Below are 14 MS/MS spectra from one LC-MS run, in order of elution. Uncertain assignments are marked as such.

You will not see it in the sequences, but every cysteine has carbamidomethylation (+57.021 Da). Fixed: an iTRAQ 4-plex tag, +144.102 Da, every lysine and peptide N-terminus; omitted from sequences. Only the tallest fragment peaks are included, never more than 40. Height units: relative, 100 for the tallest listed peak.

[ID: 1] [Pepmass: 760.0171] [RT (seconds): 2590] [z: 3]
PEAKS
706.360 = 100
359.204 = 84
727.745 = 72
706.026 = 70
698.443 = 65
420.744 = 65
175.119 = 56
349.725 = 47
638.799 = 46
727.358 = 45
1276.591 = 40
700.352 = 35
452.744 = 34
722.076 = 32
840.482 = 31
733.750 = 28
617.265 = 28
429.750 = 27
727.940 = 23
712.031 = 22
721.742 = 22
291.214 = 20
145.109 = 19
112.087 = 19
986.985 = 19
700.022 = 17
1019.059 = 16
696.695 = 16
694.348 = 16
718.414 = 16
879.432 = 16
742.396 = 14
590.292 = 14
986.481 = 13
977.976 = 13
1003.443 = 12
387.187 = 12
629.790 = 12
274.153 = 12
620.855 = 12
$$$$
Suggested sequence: ENNDRLSTSNGKM[Oxidation]S[Phospho]PSR at M+1
Reliability: uncertain
Lower-ranked matches: ENNDRLS[Phospho]TSN[Deamidated]GKM[Oxidation]SPSR (outside chance)
Peak assignments, assuming the first: 112.087 is imm. R-NH3, 145.109 is tag ion, 175.119 is y1, 274.153 is b1, 359.204 is y3, 387.187 is b5^2, 452.744 is y7-H3PO4^2, 617.265 is b4, 629.790 is b10-NH3^2

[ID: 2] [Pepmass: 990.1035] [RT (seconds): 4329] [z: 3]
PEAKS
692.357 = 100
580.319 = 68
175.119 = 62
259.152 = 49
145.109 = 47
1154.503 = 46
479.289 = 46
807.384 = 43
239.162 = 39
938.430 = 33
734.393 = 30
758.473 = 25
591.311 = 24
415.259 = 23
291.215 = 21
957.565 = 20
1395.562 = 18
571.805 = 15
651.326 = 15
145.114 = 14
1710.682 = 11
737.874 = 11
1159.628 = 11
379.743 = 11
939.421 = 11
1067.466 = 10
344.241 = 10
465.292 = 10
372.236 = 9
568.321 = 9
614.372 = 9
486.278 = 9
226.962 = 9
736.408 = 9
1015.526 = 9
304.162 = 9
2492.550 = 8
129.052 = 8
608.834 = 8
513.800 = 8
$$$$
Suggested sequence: NINKAQS[Phospho]N[Deamidated]GSGNGSDSEMDTSSLER at M+1
Reliability: outside chance
Lower-ranked matches: NINKAQSNGSGNGS[Phospho]DSEMDTSSLER at M+2 (outside chance); NINKAQS[Phospho]NGSGN[Deamidated]GSDSEMDTSSLER at M+1 (outside chance); NINKAQS[Phospho]NGSGNGSDSEMDTSSLER at M+2 (outside chance)
Protein's organism: Mus musculus
Peak assignments, assuming the first: 145.109 is tag ion, 175.119 is y1, 259.152 is b1, 304.162 is y2, 344.241 is a2, 372.236 is b2, 379.743 is b4^2, 415.259 is b5^2, 479.289 is b6^2, 486.278 is b3, 513.800 is b7-H3PO4^2, 591.311 is y5, 692.357 is y6, 758.473 is b4, 807.384 is y7, 938.430 is y8, 957.565 is b6, 1067.466 is y9, 1154.503 is y10, 1395.562 is y13-H2O, 1710.682 is y17-H2O

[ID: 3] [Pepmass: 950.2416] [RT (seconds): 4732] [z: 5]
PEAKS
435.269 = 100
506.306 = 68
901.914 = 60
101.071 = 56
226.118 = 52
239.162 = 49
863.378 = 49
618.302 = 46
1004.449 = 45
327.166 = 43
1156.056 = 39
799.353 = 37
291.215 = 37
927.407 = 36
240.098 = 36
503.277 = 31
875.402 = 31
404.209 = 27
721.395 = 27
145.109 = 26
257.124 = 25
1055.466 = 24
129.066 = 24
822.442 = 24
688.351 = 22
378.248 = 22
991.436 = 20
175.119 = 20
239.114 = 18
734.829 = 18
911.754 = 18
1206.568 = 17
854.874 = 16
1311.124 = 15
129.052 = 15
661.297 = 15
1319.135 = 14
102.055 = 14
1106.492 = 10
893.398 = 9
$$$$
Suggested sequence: MQVDQEEPHTEEQQQQPQTPAENKAESEEMETSQAGSK at M+1
Reliability: secure
Mods: only the fixed ones | Theoretical neutral mass: 4745.1670 Da | Protein's organism: Mus musculus
Peak assignments: 101.071 is imm. Q, 102.055 is imm. E, 129.066 is int(AG), 145.109 is tag ion, 226.118 is int(QP), 239.114 is int(HT), 257.124 is int(QQ), 291.215 is y1, 327.166 is int(PQT), 378.248 is y2, 404.209 is b2, 435.269 is y3, 503.277 is b3, 506.306 is y4, 618.302 is b4, 661.297 is b10-H2O^2, 721.395 is y6, 734.829 is b11^2, 799.353 is b12^2, 822.442 is y7, 854.874 is b13-NH3^2, 863.378 is b13^2, 875.402 is b6, 927.407 is b14^2, 991.436 is b15^2, 1004.449 is b7, 1055.466 is b16^2, 1156.056 is y19^2, 1206.568 is y20^2, 1319.135 is y22^2

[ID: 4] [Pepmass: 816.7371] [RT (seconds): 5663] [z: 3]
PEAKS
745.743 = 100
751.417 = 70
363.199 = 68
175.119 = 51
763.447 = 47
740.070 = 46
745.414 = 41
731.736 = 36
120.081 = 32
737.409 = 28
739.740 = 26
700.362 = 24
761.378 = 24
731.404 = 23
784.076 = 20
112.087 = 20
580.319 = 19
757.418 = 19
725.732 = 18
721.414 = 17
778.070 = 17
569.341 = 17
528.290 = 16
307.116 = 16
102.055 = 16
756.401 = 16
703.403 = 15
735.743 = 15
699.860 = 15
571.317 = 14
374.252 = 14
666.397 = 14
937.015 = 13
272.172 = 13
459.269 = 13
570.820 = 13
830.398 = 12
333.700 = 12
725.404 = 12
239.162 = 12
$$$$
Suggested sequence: RFSVSPASPSSQQT[Phospho]PPPVTPR at M+1
Reliability: outside chance
Lower-ranked matches: RFSVSPAS[Phospho]PSSQQTPPPVTPR at M+1 (outside chance)
Peak assignments, assuming the first: 112.087 is imm. R-NH3, 120.081 is imm. F, 175.119 is y1, 272.172 is y2, 333.700 is y6^2, 528.290 is b9-H2O^2, 569.341 is y5, 666.397 is y6, 703.403 is b5-H2O, 721.414 is b5, 763.447 is y7

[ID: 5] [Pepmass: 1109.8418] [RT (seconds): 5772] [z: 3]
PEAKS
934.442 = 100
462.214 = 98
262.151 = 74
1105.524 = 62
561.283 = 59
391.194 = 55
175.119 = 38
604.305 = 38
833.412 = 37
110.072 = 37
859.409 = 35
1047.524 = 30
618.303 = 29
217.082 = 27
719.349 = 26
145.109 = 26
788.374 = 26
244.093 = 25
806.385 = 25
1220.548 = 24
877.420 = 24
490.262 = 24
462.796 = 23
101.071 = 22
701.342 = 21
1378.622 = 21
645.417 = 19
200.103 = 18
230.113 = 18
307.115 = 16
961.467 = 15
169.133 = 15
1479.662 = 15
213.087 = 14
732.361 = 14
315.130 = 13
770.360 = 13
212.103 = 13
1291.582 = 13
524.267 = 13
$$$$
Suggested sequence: MADVGTSAGISEADGAAAQTSADGSQTQNVESR at M+1
Reliability: probable
Lower-ranked matches: MADVGTSAGISEADGAAAQ[Deamidated]TSADGSQTQNVESR (outside chance)
Mods: only the fixed ones | Theoretical neutral mass: 3325.5086 Da | Protein's organism: Mus musculus
Peak assignments, assuming the first: 101.071 is imm. Q, 145.109 is tag ion, 175.119 is y1, 200.103 is int(AQ), 212.103 is int(QT-H2O), 217.082 is int(SE), 230.113 is int(QT), 244.093 is int(ADG), 262.151 is y2, 315.130 is int(ADGA), 391.194 is y3, 462.214 is b3, 490.262 is y4, 561.283 is b4, 604.305 is y5, 618.303 is b5, 701.342 is b6-H2O, 719.349 is b6, 732.361 is y6, 788.374 is b7-H2O, 806.385 is b7, 833.412 is y7, 859.409 is b8-H2O, 877.420 is b8, 934.442 is b9, 961.467 is y8, 1047.524 is b10, 1105.524 is y10, 1220.548 is y11, 1291.582 is y12, 1378.622 is y13, 1479.662 is y14

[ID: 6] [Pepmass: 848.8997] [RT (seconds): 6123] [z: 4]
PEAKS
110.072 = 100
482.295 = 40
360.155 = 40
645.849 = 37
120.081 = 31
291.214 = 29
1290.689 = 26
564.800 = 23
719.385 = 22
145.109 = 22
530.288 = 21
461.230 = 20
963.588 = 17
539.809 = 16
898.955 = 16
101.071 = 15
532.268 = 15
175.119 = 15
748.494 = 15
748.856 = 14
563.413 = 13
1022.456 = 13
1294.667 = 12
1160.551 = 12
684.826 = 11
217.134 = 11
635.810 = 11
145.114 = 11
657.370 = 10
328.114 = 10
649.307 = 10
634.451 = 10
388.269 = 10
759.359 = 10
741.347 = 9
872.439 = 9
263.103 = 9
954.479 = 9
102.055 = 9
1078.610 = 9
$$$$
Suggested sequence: MGQAGS[Phospho]TISNSHAQPFDFPDDSQNAKK at M+2
Reliability: uncertain
Lower-ranked matches: MGQAGST[Phospho]ISNSHAQPFDFPDDSQNAKK at M+2 (outside chance); MGQAGSTISNS[Phospho]HAQPFDFPDDSQNAKK at M+2 (outside chance); MGQAGSTIS[Phospho]NSHAQPFDFPDDSQNAKK at M+2 (outside chance)
Protein's organism: Mus musculus
Peak assignments, assuming the first: 101.071 is imm. Q, 110.072 is imm. H, 120.081 is imm. F, 145.109 is tag ion, 263.103 is int(FD), 291.214 is y1, 328.114 is int(PDD), 360.155 is int(PFD), 461.230 is b3, 482.295 is y6^2, 532.268 is b4, 539.809 is y7^2, 563.413 is y2, 634.451 is y3, 645.849 is y9^2, 649.307 is b12-H3PO4^2, 684.826 is b13-H3PO4^2, 719.385 is y10^2, 748.494 is y4, 748.856 is b14-H3PO4^2, 759.359 is b7-H3PO4, 872.439 is b8-H3PO4, 898.955 is y13^2, 954.479 is y14-NH3^2, 963.588 is y6, 1078.610 is y7, 1160.551 is b11-H3PO4, 1290.689 is y9

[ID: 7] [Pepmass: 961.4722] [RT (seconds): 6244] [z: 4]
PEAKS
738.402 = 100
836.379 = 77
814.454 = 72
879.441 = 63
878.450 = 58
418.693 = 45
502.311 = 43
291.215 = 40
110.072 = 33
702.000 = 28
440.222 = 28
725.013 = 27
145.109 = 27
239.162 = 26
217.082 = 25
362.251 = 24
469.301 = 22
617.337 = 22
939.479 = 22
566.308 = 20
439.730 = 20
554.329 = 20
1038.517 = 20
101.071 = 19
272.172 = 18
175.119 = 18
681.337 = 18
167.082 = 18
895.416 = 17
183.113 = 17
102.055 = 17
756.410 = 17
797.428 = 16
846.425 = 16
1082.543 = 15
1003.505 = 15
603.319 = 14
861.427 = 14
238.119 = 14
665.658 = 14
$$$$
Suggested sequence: RVS[Phospho]GPDPKPGSNCSPAQSALSEVSSVPTN[Deamidated]GM[Oxidation]AK at M+1
Reliability: probable
Mods: phosphorylation on S3, deamidation on N29 and oxidation on M31 | Theoretical neutral mass: 3840.8389 Da | Protein's organism: Mus musculus
Peak assignments: 101.071 is imm. Q, 102.055 is imm. E, 145.109 is tag ion, 217.082 is int(SE), 291.215 is y1, 362.251 is y2, 418.693 is b6^2, 440.222 is y7^2, 469.301 is b3-H3PO4, 502.311 is y4-CH4SO, 554.329 is b8-H3PO4^2, 566.308 is y4, 603.319 is b8^2, 617.337 is y5-CH4SO, 681.337 is y5, 702.000 is b17^3, 738.402 is b6-H3PO4, 836.379 is b6, 861.427 is y7-H2O, 879.441 is y7, 895.416 is b14-H2O^2, 939.479 is b16-H3PO4^2, 1003.505 is b17-H3PO4^2, 1082.543 is b19-H3PO4^2

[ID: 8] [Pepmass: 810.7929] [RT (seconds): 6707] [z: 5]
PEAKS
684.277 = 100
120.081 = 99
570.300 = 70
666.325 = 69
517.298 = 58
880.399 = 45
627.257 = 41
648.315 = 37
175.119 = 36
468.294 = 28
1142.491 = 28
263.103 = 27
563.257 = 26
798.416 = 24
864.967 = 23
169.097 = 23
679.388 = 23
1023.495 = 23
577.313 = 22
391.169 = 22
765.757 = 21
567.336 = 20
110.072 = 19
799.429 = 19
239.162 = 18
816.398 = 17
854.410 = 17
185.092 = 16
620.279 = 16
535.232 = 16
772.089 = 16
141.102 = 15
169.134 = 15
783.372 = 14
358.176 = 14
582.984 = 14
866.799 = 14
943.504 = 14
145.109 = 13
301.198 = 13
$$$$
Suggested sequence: GM[Oxidation]YDGPVFDLTTT[Phospho]PKGGTPAGSTRGS[Phospho]PTRPNPPVR at M+1
Reliability: outside chance
Lower-ranked matches: GM[Oxidation]YDGPVFDLTTTPKGGT[Phospho]PAGSTRGS[Phospho]PTRPNPPVR at M+1 (outside chance); GM[Oxidation]YDGPVFDLT[Phospho]TTPKGGTPAGSTRGS[Phospho]PTRPNPPVR at M+1 (outside chance); GM[Oxidation]YDGPVFDLTT[Phospho]TPKGGTPAGSTRGS[Phospho]PTRPNPPVR at M+1 (outside chance)
Peak assignments, assuming the first: 120.081 is imm. F, 141.102 is int(PA-CO), 145.109 is tag ion, 169.097 is int(PA), 175.119 is y1, 263.103 is int(FD), 468.294 is y4, 517.298 is y9^2, 563.257 is b4-CH4SO, 570.300 is int(PAGSTR), 620.279 is b5-CH4SO, 627.257 is b4, 679.388 is y6, 684.277 is b5, 816.398 is b7-CH4SO, 864.967 is y17-H3PO4^2, 880.399 is b7, 1142.491 is b9

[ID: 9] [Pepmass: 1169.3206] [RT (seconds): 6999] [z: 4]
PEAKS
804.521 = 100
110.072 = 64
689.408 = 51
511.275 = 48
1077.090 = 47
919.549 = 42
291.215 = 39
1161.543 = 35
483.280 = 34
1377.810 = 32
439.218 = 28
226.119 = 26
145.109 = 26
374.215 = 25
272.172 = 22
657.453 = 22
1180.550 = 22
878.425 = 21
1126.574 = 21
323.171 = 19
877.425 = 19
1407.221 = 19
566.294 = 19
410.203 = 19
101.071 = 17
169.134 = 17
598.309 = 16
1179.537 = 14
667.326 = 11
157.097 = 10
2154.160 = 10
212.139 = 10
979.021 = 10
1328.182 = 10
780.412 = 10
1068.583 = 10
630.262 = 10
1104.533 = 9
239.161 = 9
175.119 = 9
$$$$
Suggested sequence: TQHSSLDQSS[Phospho]PPQSGVSASYNHPVLGMYDAKDDFPLRK at M+2
Reliability: outside chance
Lower-ranked matches: TQHSS[Phospho]LDQSSPPQSGVSASYN[Deamidated]HPVLGMYDAKDDFPLRK at M+1 (outside chance); TQHSS[Phospho]LDQSSPPQSGVSASYNHPVLGMYDAKDDFPLRK at M+2 (outside chance); TQHSSLDQS[Phospho]SPPQSGVSASYNHPVLGMYDAKDDFPLRK at M+2 (outside chance)
Peak assignments, assuming the first: 101.071 is imm. Q, 110.072 is imm. H, 145.109 is tag ion, 157.097 is int(GV), 226.119 is int(PQ), 291.215 is y1, 323.171 is int(PPQ), 374.215 is b2, 410.203 is int(PPQS), 483.280 is a3, 511.275 is b3, 566.294 is int(PPQSGV), 598.309 is b4, 657.453 is y4, 667.326 is b5-H2O, 689.408 is y9^2, 780.412 is b6-H2O, 804.521 is y5, 919.549 is y6, 979.021 is y14^2, 1068.583 is y16-NH3^2, 1077.090 is y16^2, 1126.574 is y28^3, 1377.810 is y9

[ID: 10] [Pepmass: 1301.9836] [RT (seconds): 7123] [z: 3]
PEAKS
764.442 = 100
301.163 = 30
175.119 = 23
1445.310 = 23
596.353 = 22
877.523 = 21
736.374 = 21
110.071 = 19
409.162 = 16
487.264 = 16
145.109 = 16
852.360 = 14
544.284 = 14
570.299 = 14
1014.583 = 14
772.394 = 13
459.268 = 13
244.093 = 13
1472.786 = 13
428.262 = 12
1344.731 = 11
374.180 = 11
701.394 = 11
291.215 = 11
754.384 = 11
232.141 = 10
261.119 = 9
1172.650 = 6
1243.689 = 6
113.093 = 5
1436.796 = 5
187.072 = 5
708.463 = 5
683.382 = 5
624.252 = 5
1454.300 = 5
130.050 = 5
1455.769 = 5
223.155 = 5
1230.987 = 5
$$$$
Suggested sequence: SS[Phospho]PQLDPLRKS[Phospho]PTM[Oxidation]EQAVQTASAHLPAPAPVGR at M+2
Reliability: favoured
Lower-ranked matches: SS[Phospho]PQLDPLRKSPT[Phospho]M[Oxidation]EQAVQTASAHLPAPAPVGR at M+2 (outside chance); S[Phospho]SPQLDPLRKS[Phospho]PTM[Oxidation]EQAVQTASAHLPAPAPVGR at M+2 (outside chance)
Protein's organism: Mus musculus
Peak assignments, assuming the first: 110.071 is imm. H, 145.109 is tag ion, 175.119 is y1, 232.141 is b1, 301.163 is b2-H3PO4, 428.262 is y4, 596.353 is y6, 624.252 is b4, 754.384 is b6-H3PO4, 764.442 is y8, 852.360 is b6, 877.523 is y9, 1014.583 is y10, 1172.650 is y12, 1243.689 is y13, 1344.731 is y14, 1455.769 is y15-NH3, 1472.786 is y15

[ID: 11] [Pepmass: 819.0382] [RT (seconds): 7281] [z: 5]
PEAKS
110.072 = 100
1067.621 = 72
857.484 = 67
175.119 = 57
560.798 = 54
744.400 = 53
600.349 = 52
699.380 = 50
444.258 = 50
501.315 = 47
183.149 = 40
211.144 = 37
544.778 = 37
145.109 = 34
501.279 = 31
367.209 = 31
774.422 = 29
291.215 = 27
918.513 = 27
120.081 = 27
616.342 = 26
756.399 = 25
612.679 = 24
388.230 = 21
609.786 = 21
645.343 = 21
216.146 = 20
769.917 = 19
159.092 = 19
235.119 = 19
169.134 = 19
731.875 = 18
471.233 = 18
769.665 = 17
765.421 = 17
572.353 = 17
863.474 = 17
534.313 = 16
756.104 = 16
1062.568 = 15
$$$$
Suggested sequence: QES[Phospho]FTKEPTSGPPAPGKLPHISSHPLLQDLAAAR at M+1
Reliability: probable
Lower-ranked matches: QESFT[Phospho]KEPTSGPPAPGKLPHISSHPLLQDLAAAR at M+1 (outside chance)
Mods: phosphorylation on S3 | Theoretical neutral mass: 4089.1414 Da | Protein's organism: Mus musculus
Peak assignments, assuming the first: 110.072 is imm. H, 120.081 is imm. F, 145.109 is tag ion, 175.119 is y1, 183.149 is int(LP-CO), 211.144 is int(LP), 235.119 is int(PH), 388.230 is y4, 471.233 is b3-H3PO4, 501.315 is y5, 534.313 is y10^2, 560.798 is b7-H3PO4^2, 600.349 is int(TKEP), 609.786 is b7^2, 616.342 is y6, 731.875 is b11-H3PO4^2, 744.400 is y7, 857.484 is y8, 863.474 is y16^2, 1067.621 is y10

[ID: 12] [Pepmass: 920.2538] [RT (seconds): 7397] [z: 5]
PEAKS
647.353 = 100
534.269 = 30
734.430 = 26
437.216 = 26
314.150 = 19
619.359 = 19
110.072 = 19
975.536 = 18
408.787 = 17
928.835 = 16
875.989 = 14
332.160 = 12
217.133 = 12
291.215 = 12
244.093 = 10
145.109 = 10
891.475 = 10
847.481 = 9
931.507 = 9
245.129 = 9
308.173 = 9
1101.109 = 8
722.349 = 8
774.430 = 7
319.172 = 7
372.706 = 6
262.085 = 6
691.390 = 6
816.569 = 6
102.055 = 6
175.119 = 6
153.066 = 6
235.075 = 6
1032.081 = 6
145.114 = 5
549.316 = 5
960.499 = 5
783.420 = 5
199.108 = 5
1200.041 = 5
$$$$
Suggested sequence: YEPIPFSASM[Oxidation]NESTPTGITDHIAQGPEPNLEES[Phospho]PKRK at M+1
Reliability: favoured
Lower-ranked matches: YEPIPFSASM[Oxidation]N[Deamidated]ESTPTGITDHIAQGPEPNLEES[Phospho]PKRK (outside chance)
Protein's organism: Mus musculus
Peak assignments, assuming the first: 102.055 is imm. E, 110.072 is imm. H, 145.109 is tag ion, 199.108 is int(TP), 217.133 is int(PF-CO), 235.075 is int(SM[Oxidation]), 244.093 is int(NE), 245.129 is int(PF), 262.085 is int(M[Oxidation]N), 291.215 is y1, 308.173 is b1, 314.150 is int(PFS-H2O), 332.160 is int(PFS), 408.787 is y4^2, 437.216 is b2, 534.269 is b3, 619.359 is a4, 647.353 is b4, 734.430 is y10-H3PO4^2, 783.420 is y10^2, 816.569 is y4, 847.481 is y12-H3PO4^2, 875.989 is y13-H3PO4^2, 891.475 is b6, 960.499 is b7-H2O, 975.536 is y15-H3PO4^2, 1032.081 is y16-H3PO4^2

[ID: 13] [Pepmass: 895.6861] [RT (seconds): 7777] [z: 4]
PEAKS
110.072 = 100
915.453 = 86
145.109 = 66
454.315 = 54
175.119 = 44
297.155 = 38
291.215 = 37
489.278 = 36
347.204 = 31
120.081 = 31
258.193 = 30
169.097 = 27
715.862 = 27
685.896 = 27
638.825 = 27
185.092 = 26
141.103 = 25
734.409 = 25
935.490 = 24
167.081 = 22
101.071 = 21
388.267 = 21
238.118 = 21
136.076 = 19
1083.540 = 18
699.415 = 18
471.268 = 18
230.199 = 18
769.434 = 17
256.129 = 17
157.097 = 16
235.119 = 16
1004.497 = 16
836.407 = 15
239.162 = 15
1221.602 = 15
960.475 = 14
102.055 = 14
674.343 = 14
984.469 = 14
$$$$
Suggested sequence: LPVPHNGSSNEATLPAQMSALHVS[Phospho]PPTSADTAR at M+2
Reliability: favoured
Lower-ranked matches: LPVPHNGSSNEATLPAQ[Deamidated]MSALHVS[Phospho]PPTSADTAR at M+1 (outside chance)
Protein's organism: Mus musculus
Peak assignments, assuming the first: 101.071 is imm. Q, 102.055 is imm. E, 110.072 is imm. H, 141.103 is int(PA-CO), 145.109 is tag ion, 169.097 is int(PA), 175.119 is y1, 230.199 is a1, 235.119 is int(PH), 258.193 is b1, 297.155 is int(PAQ), 347.204 is y3, 454.315 is b3, 638.825 is b11^2, 674.343 is b12^2, 715.862 is b13-H2O^2, 915.453 is y9, 984.469 is y10-H3PO4, 1083.540 is y11-H3PO4

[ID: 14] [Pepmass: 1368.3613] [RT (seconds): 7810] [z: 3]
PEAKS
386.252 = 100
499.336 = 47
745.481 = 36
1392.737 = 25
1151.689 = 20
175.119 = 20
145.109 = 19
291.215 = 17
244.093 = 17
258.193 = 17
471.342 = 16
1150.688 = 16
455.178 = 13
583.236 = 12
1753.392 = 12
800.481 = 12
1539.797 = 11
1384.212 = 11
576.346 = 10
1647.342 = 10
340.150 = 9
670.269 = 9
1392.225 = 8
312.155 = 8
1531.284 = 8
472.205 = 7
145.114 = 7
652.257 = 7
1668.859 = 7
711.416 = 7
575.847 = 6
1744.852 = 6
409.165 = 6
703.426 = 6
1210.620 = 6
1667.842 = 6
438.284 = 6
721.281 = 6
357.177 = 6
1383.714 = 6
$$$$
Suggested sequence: IQIPDS[Phospho]QPQSPGPLGSLSGVGSSGGLSNRN[Deamidated]EDNALKR at M+1
Reliability: outside chance
Lower-ranked matches: IQIPDS[Phospho]QPQSPGPLGSLSGVGSSGGLSN[Deamidated]RNEDNALKR at M+1 (outside chance); IQIPDS[Phospho]QPQSPGPLGSLSGVGSSGGLSNRNEDNALKR at M+2 (outside chance); IQIPDSQPQS[Phospho]PGPLGSLSGVGSSGGLSNRNEDNALKR at M+2 (outside chance)
Peak assignments, assuming the first: 145.109 is tag ion, 175.119 is y1, 258.193 is b1, 386.252 is b2, 471.342 is a3, 499.336 is b3, 711.416 is b5, 745.481 is y5, 1210.620 is y23^2, 1383.714 is y27-H2O^2, 1384.212 is y27-NH3^2, 1539.797 is y30-H2O^2, 1647.342 is y32-H3PO4^2

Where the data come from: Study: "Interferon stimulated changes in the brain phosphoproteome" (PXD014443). Derived from Mus musculus. The study asks how type I interferon (IFN-α) changes protein phosphorylation in the brain. Primary mouse microglia and astrocytes were treated with IFN-α for 0, 5, 15 and 30 min, and cerebella of transgenic GIFN39 mice with brain-targeted IFN-α production were compared with wild-type mice. Conditions were multiplexed with isobaric labels, and peptides were split into phospho-enriched and non-phosphorylated populations with HILIC fractionation. Urea/thiourea lysis, reduction/alkylation, trypsin digestion, 4-plex iTRAQ labelling, phosphopeptide enrichment into single, multi and non-phosphorylated pools, offline HILIC fractionation (10 fractions), DDA on Q Exactive Plus. Experimental condition: material: primary astrocytes; extract: singly phosphorylated peptides; fraction: 2. Peptides were produced with trypsin as the protease.